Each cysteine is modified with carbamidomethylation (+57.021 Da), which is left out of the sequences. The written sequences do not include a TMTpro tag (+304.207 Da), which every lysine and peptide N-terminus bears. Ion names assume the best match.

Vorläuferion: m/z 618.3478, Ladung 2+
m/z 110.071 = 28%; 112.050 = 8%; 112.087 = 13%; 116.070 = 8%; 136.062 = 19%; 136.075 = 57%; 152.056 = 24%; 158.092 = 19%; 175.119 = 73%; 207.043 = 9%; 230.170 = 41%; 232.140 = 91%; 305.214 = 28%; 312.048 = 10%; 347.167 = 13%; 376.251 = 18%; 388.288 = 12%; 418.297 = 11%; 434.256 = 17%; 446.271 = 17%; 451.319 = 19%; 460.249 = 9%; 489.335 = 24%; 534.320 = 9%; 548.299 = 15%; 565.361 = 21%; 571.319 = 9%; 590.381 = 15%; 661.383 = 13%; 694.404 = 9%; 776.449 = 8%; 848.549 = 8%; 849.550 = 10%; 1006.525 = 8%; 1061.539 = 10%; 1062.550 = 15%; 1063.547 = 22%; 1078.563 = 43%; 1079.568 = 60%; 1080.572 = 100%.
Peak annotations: 175.119 (y1+); 446.271 (y4+); 434.256 (b1+); 548.299 (b2+); 661.383 (b3+); 158.092 (y1-NH3+); 112.087 (Imm-R-NH3); 305.214 (cleaved tag)
Interpretation: ENLEGTLR (near certain, 98%)
Modified residues: only the fixed ones; Chemical formula: C46[13C]7H91N13[15N]2O18; Share of listed intensity explained: 21%; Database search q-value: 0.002

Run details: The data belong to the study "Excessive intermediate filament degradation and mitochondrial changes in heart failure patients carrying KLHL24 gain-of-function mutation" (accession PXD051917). The sample comes from Homo sapiens. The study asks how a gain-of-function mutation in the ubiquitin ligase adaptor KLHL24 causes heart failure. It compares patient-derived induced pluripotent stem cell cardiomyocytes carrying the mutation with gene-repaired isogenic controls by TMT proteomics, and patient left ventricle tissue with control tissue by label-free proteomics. The protease here was trypsin. Acquisition: HCD on Orbitrap Exploris 480.